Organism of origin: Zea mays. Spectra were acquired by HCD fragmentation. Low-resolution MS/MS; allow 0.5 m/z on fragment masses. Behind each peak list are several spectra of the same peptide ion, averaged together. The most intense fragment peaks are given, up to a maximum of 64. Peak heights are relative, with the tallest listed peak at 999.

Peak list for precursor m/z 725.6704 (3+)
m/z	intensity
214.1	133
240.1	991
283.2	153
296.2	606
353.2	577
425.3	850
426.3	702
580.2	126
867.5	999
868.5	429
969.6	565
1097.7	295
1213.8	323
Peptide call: ASTS[Phospho]PEPAAADETIDTIHIR [0.45]; or AS[Phospho]TSPEPAAADETIDTIHIR [0.10]; or AST[Phospho]SPEPAAADETIDTIHIR [0.05]
Marked peaks for the leading candidate:
y7	867.5
y3	425.3
y7 iso1	868.5
y9	1097.7